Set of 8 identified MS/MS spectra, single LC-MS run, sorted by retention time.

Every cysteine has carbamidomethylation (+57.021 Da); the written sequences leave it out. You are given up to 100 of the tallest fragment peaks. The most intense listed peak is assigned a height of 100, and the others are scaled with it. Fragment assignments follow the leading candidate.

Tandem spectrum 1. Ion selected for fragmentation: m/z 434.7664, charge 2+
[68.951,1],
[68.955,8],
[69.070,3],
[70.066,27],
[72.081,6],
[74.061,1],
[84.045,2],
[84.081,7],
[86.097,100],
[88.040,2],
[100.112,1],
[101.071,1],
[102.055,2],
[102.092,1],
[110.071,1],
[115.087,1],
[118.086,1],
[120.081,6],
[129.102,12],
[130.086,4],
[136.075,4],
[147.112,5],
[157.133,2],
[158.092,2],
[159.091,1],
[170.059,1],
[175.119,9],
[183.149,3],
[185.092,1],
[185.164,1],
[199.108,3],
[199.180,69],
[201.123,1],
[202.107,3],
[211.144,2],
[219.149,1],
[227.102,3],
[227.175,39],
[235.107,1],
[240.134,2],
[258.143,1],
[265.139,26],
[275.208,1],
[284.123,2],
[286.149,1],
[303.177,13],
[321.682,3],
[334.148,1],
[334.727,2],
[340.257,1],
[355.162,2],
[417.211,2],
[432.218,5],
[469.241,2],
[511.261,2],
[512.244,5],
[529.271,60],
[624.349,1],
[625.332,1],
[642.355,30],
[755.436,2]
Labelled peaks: 70.07 imm P; 84.05 imm E-H2O; 86.10 imm L/I; 102.06 imm E; 158.09 y1-NH3; 175.12 y1; 183.15 int LP-CO; 199.11 int PE-CO; 199.18 a2; 211.14 int LP; 227.10 int PE; 227.18 b2; 265.14 y5 2+; 284.12 int PEG; 286.15 y3-NH3; 303.18 y3; 321.68 y6 2+; 340.26 b3; 355.16 int PEGA; 432.22 y4; 511.26 y5-H2O; 512.24 y5-NH3; 529.27 y5; 624.35 y6-H2O; 625.33 y6-NH3; 642.36 y6; 755.44 y7
First choice: LILPEGAR, high, 99%
Modifications: none; Theoretical neutral mass: 867.5178 Da; Error: +0.5 ppm

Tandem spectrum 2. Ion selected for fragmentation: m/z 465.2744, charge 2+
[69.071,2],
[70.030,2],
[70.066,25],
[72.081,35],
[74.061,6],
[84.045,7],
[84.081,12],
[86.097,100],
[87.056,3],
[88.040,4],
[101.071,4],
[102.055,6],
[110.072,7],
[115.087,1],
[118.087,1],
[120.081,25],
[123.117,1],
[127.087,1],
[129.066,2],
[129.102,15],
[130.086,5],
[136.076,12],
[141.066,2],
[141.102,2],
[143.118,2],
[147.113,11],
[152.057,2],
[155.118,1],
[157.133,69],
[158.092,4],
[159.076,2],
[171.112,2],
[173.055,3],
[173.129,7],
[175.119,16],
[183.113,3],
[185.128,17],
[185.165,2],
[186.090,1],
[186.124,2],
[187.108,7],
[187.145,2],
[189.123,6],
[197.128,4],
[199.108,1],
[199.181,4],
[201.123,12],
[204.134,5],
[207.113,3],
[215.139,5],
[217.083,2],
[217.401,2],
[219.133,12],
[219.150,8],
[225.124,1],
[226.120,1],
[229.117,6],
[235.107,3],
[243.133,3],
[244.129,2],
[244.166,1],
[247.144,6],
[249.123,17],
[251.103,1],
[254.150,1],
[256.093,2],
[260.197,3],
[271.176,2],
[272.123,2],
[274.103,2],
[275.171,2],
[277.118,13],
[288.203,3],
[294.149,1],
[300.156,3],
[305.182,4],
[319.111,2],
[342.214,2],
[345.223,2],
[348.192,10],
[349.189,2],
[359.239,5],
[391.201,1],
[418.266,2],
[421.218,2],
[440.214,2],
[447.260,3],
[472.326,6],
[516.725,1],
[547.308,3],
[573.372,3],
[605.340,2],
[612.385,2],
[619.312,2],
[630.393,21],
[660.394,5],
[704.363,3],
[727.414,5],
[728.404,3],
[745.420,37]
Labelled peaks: 74.06 imm T; 86.10 imm L/I; 88.04 imm D; 141.07 int GT-H2O; 157.13 a2; 158.09 y1-NH3; 159.08 int GT; 175.12 y1; 185.13 b2; 187.15 int TL-CO; 197.13 int TL-H2O; 201.12 int LD-CO; 215.14 int TL; 229.12 int LD; 256.09 int DGT-H2O; 271.18 y2-NH3; 274.10 int DGT; 288.20 y2; 300.16 b3; 342.21 y3-NH3; 359.24 y3; 440.21 b5-H2O; 472.33 y4; 573.37 y5; 612.39 y6-H2O; 630.39 y6; 727.41 y7-H2O; 745.42 y7
First choice: ALDGTLALR, high, 99%
Modifications: none; Theoretical neutral mass: 928.5342 Da; Error: +0.1 ppm
Likely also present: DGVLEITGK (2+), giving 147.11 y1; 173.06 b2; 204.13 y2; 272.12 b3; 305.18 y3; 418.27 y4; 547.31 y5; 660.39 y6

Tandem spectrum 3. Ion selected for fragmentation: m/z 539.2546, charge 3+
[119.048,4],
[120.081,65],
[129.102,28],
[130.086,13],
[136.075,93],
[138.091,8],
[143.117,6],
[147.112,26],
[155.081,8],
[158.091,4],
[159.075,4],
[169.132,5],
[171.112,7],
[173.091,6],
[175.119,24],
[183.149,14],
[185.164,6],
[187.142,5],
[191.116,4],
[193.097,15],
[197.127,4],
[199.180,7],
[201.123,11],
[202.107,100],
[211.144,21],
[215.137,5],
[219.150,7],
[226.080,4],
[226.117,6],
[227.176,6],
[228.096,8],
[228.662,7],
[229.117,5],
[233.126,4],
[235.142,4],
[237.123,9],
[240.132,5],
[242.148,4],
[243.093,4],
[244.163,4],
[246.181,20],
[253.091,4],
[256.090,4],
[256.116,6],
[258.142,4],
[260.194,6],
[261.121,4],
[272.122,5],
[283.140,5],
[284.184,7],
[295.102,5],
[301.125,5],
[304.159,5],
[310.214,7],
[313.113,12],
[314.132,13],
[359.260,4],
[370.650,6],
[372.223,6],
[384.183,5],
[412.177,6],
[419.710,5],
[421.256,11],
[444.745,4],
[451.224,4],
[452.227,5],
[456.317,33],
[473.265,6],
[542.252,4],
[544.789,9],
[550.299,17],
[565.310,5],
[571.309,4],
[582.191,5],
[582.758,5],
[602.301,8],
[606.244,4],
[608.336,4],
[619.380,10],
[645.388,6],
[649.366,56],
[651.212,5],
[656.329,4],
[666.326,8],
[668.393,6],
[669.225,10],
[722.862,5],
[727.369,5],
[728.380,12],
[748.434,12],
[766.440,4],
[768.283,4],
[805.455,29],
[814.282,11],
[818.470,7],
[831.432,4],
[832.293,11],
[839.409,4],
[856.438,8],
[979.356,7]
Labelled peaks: 120.08 imm F; 129.10 y1-H2O; 130.09 y1-NH3; 136.08 imm Y; 147.11 y1; 173.09 a2; 228.66 y4 2+; 246.18 y2; 310.21 int PIV; 359.26 y3; 456.32 y4; 582.19 b5-H2O; 619.38 y5; 669.23 b6-H2O; 832.29 b7-H2O; 979.36 b8-H2O
First choice: EAM[Oxidation]DHSYFYPIVK, high, 99%
Modifications: oxidation on M3; Theoretical neutral mass: 1614.7388 Da; Error: +1.9 ppm
Likely also present: DGTGVVEFVR (2+), giving 175.12 y1; 421.26 y3; 550.30 y4; 649.37 y5; 748.43 y6; 805.46 y7

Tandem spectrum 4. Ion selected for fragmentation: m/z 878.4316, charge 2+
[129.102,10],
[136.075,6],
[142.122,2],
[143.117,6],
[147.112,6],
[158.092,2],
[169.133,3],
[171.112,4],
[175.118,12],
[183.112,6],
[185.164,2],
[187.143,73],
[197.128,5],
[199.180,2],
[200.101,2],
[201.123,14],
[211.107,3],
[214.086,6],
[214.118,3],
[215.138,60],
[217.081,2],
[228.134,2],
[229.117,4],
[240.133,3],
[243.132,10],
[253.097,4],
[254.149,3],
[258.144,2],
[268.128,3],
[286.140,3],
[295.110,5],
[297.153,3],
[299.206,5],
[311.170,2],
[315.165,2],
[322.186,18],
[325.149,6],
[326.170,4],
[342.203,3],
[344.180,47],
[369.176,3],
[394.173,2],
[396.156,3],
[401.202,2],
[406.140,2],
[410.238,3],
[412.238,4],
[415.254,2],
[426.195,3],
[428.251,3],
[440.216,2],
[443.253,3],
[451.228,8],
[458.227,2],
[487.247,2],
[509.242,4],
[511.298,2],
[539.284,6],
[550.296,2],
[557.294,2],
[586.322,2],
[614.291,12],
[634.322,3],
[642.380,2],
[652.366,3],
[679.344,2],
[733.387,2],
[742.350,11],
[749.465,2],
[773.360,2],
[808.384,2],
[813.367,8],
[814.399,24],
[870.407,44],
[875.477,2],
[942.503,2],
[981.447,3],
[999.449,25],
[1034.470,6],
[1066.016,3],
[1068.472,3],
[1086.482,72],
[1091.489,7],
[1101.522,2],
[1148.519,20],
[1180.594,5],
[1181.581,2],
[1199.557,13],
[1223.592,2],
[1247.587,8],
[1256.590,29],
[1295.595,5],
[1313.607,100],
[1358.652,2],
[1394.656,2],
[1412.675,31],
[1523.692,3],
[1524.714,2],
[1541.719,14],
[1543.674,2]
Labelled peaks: 136.08 imm Y; 143.12 int GL-CO; 158.09 y1-NH3; 171.11 int GL; 175.12 y1; 183.11 int LS-H2O; 187.14 a2; 197.13 b2-H2O; 200.10 int AQ; 201.12 int LS; 211.11 int EV-H2O; 214.12 int VGG; 215.14 b2; 217.08 int SE; 228.13 int GGL; 229.12 int EV; 240.13 int GLS-H2O; 243.13 int LE; 258.14 int GLS; 268.13 int EVG-H2O; 286.14 int EVG; 315.17 int GGLS; 322.19 y2; 326.17 b3-H2O; 342.20 int LEV; 344.18 b3; 415.25 a4; 443.25 b4; 451.23 y3; 539.28 b6-H2O; 557.29 b6; 614.29 y4; 652.37 b7-H2O; 742.35 y5; 870.41 y7; 981.45 y8-H2O; 999.45 y8; 1068.47 y9-H2O; 1086.48 y9; 1199.56 y10; 1256.59 y11; 1295.60 y12-H2O; 1313.61 y12; 1394.66 y13-H2O; 1412.68 y13; 1541.72 y14
First choice: TLEVGGLSEGAQYEFR, high, 99%
Modifications: none; Theoretical neutral mass: 1754.8475 Da; Error: +0.6 ppm
Likely also present: LTFM[Oxidation]VGGPEEEFNAAK (2+), giving 147.11 y1; 509.24 b4; 550.30 y5; 808.38 y7; 1034.47 y9; 1148.52 y11; 1247.59 y12

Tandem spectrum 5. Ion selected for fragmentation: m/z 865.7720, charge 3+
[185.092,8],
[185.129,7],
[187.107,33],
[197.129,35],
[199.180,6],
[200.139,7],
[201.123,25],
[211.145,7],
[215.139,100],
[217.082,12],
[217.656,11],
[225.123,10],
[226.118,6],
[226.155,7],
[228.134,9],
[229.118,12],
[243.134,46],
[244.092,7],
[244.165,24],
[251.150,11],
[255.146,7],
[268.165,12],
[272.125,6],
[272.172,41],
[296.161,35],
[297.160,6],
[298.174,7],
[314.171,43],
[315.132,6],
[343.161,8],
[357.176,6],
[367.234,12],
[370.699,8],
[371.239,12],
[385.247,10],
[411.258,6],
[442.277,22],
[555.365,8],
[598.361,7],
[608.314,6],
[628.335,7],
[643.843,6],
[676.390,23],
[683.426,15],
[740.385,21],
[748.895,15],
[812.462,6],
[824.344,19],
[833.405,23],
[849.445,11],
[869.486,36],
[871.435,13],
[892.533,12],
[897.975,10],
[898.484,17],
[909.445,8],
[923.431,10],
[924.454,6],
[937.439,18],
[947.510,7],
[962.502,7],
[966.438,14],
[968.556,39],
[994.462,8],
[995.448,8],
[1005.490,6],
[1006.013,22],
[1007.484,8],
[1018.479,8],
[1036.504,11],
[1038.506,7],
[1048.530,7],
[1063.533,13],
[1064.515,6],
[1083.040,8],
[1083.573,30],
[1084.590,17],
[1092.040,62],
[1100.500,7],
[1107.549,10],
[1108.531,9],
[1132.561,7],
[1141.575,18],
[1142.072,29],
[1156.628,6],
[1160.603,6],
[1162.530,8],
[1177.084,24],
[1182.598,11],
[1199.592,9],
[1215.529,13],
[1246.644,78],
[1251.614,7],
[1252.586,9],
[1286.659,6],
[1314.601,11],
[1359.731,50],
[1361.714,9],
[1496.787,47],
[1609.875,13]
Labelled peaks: 185.13 int IA; 197.13 int VP; 215.14 a2; 217.08 int SE; 225.12 b2-H2O; 228.13 int AVG; 243.13 b2; 251.15 int IH; 255.15 y2-NH3; 268.17 int AVP; 272.13 int VGD; 272.17 y2; 296.16 b3-H2O; 314.17 b3; 315.13 int EGQ; 343.16 int AVGD; 371.24 y3; 442.28 y4; 555.37 y5; 683.43 y6; 740.39 y13-NH3 2+; 748.90 y13 2+; 812.46 y7; 869.49 y8; 897.98 y16 2+; 898.48 y16 2+ 13C; 962.50 y17 2+; 968.56 y9; 1006.01 y18 2+; 1063.53 y19 2+; 1083.04 y20-H2O 2+; 1083.57 y10; 1092.04 y20 2+; 1132.56 y21-H2O 2+; 1141.58 y21 2+; 1142.07 y21 2+ 13C; 1177.08 y22 2+; 1246.64 y11; 1359.73 y12; 1496.79 y13; 1609.88 y14
First choice: EIAVGDSEGQIHIYDVGEQIAVPR, high, 99%
Modifications: none; Theoretical neutral mass: 2594.2976 Da; Error: -1.3 ppm

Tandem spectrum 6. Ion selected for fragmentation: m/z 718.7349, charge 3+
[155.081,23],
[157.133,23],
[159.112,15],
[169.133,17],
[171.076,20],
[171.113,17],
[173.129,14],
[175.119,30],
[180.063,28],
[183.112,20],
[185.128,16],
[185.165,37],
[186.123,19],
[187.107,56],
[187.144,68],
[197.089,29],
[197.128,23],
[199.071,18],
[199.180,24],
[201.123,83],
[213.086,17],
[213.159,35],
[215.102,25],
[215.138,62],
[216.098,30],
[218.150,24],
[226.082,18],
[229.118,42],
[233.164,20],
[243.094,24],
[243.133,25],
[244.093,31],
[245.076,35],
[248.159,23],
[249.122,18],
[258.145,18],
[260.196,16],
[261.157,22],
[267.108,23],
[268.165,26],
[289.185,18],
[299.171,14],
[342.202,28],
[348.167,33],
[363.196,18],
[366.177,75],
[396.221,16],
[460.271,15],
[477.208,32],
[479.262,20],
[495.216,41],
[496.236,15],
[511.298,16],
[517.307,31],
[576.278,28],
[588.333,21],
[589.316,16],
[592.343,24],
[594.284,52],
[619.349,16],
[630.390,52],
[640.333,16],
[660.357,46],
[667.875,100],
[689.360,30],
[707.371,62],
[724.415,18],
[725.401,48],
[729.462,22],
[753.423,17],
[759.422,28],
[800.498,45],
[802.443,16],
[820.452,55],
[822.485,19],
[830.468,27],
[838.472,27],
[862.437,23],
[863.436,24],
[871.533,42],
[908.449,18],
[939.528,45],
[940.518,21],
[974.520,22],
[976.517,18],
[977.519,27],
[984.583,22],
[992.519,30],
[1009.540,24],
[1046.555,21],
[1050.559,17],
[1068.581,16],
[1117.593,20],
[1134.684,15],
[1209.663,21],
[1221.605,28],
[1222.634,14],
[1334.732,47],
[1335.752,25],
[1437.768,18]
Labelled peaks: 201.12 a2; 218.15 y2; 229.12 b2; 268.17 int LPG; 289.19 y3; 299.17 int GLQ; 342.20 int EVL; 348.17 b3-H2O; 363.20 y7 2+; 366.18 b3; 396.22 int PGLQ; 477.21 b4-H2O; 479.26 int HEVL; 495.22 b4; 576.28 b5-H2O; 588.33 y6; 594.28 b5; 619.35 y12 2+; 667.88 y13 2+; 689.36 b6-H2O; 707.37 b6; 724.42 y14 2+; 725.40 y7; 802.44 b7-H2O; 820.45 b7; 838.47 y8; 939.53 y9; 974.52 b9; 1050.56 y10-NH3; 1334.73 y13
First choice: EVHEVLLPGLQTLHDALAAK, high, 99%
Modifications: none; Theoretical neutral mass: 2153.1845 Da; Error: -0.7 ppm
Likely also present: NENTFLDLTVQQIEHLNK (3+), giving 244.09 b2; 261.16 y2; 511.30 y4; 753.42 y6; 1009.54 y8; 1437.77 y12

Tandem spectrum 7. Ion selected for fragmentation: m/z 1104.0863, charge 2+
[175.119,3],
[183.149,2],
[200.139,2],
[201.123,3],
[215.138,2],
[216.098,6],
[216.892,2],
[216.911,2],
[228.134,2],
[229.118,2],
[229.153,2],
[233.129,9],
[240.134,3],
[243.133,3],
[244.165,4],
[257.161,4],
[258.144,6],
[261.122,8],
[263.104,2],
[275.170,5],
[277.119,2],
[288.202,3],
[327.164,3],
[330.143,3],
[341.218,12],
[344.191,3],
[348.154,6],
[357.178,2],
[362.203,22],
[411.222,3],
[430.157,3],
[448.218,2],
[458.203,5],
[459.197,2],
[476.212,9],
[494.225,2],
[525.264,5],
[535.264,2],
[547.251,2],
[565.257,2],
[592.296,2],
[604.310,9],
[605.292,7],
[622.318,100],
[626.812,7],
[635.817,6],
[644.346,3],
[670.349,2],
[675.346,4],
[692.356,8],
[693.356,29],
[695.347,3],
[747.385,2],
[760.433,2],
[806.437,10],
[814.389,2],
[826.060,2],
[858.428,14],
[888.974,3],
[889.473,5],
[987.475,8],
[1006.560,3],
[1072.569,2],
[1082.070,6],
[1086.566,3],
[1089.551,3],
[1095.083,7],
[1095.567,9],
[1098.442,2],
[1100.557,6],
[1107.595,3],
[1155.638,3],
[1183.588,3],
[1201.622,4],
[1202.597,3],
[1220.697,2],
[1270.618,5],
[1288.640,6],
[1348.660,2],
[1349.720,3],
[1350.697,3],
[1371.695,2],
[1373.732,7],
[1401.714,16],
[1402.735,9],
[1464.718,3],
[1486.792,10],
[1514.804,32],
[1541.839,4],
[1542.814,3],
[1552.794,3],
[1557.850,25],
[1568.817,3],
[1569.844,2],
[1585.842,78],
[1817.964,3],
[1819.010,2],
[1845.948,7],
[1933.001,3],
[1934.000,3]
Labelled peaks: 201.12 int SL; 215.14 int LT; 216.10 int SQ; 233.13 int PY-CO; 243.13 int LE; 257.16 y2-H2O; 258.14 y2-NH3; 261.12 int PY; 275.17 y2; 330.14 int PYS-H2O; 344.19 y3-H2O; 348.15 int PYS; 362.20 y3; 476.21 int PYSQ; 525.26 y4; 592.30 b11-H2O 2+; 604.31 y5-H2O; 605.29 y5-NH3; 622.32 y5; 635.82 b12-H2O 2+; 644.35 b6; 675.35 y6-H2O; 692.36 b13-H2O 2+; 693.36 y6; 806.44 y7; 858.43 b8; 888.97 y16 2+; 889.47 y16 2+ 13C; 987.48 b9; 1006.56 y9; 1095.08 precursor-H2O 2+; 1095.57 precursor-NH3 2+; 1100.56 b10; 1107.60 y10; 1183.59 b11-H2O; 1201.62 b11; 1220.70 y11; 1270.62 b12-H2O; 1288.64 b12; 1349.72 y12; 1373.73 a13; 1401.71 b13; 1514.80 b14; 1557.85 a15; 1568.82 b15-NH3; 1585.84 b15; 1817.96 a17; 1845.95 b17; 1933.00 b18; 1934.00 b18 13C
First choice: TSLEGRVDELTSLLAPYSQK, high, 99%
Modifications: none; Theoretical neutral mass: 2206.1481 Da; Error: +4.5 ppm

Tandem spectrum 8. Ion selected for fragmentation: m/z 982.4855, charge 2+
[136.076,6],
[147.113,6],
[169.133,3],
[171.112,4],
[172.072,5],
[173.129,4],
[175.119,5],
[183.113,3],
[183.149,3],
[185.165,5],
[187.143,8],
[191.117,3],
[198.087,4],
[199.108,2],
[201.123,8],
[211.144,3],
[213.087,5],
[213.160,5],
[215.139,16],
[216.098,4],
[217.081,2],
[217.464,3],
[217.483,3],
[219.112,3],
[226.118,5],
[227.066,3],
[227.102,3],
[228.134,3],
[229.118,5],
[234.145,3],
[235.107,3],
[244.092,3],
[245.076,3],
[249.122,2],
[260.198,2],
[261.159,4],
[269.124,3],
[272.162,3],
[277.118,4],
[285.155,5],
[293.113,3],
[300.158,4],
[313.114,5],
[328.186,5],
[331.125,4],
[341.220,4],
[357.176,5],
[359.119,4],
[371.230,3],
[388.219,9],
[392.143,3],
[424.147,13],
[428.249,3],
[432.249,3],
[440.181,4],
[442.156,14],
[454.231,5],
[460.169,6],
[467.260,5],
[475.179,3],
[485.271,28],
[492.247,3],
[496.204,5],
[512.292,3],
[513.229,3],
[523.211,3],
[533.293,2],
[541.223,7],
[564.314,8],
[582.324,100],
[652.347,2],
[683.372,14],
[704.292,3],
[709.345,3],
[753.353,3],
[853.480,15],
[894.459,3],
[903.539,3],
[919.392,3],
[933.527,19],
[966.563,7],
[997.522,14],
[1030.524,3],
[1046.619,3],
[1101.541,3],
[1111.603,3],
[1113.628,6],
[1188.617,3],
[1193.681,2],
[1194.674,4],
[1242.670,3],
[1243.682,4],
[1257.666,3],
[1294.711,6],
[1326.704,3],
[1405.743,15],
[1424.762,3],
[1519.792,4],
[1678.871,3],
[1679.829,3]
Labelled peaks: 136.08 imm Y; 147.11 y1; 171.11 int LG; 173.13 int TV-CO; 183.11 int TV-H2O; 187.14 int LT-CO; 198.09 int NT-H2O; 199.11 int TP; 201.12 int TV; 215.14 int LT; 216.10 int NT; 217.08 a2; 227.07 b2-H2O; 234.15 y2; 245.08 b2; 249.12 int EF-CO; 261.16 int FL; 272.16 int GLT; 277.12 int EF; 293.11 int YE; 331.13 a3; 359.12 b3; 388.22 y4; 440.18 int YEF; 442.16 b4-H2O; 460.17 b4; 467.26 y5-H2O; 485.27 y5; 541.22 b5-H2O; 564.31 y6-H2O; 582.32 y6; 683.37 y7; 704.29 b6-H2O; 853.48 y9; 966.56 y10; 1113.63 y11; 1242.67 y12; 1243.68 y12 13C; 1405.74 y13
First choice: EDNTVYEFLGLTPPPGSK, high, 99%
Modifications: none; Theoretical neutral mass: 1962.9575 Da; Error: -0.5 ppm

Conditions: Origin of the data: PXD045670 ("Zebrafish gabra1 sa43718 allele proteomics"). This sample is of Danio rerio origin. Experimental condition: material: whole brain homogenate. Proteolytic enzyme: trypsin. Mass spectrometer used: Q Exactive.